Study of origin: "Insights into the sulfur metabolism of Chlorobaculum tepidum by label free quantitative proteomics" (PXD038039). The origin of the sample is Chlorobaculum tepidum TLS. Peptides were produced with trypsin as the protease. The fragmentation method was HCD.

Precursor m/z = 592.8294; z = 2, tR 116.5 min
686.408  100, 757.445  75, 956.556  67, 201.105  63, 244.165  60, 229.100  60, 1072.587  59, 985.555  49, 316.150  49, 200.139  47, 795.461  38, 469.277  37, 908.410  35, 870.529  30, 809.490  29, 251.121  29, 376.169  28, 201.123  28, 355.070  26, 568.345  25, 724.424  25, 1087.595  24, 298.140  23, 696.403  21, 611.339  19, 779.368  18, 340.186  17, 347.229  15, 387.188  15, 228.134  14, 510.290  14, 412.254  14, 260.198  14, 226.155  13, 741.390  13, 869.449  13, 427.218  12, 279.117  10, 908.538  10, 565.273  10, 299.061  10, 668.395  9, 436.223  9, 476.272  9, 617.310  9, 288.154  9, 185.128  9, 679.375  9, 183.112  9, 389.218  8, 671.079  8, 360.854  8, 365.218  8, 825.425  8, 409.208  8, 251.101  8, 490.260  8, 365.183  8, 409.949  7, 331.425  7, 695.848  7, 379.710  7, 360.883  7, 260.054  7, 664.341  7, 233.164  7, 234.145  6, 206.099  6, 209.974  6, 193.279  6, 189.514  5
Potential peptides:
1. PMFLQVGPAPK	0.99
Mods: none
Molecular formula: C56H89N13O13S
Calculated monoisotopic mass: 1183.6424 Da
Precursor mass error: +1.6 ppm
Intensity explained: 32%
Marked peaks:
| m/z | ion |
|---|---|
| 956.556 | y9 |
| 201.105 | a2 |
| 244.165 | y2 |
| 229.100 | b2 |
| 469.277 | y5 |
| 809.490 | y8 |
| 376.169 | b3 |
| 568.345 | y6 |
| 1087.595 | y10 |
| 696.403 | y7 |
| 412.254 | y4 |
| 226.155 | y2-H2O |
| 617.310 | b5 |
| 679.375 | y7-NH3 |
| 389.218 | int. FLQ |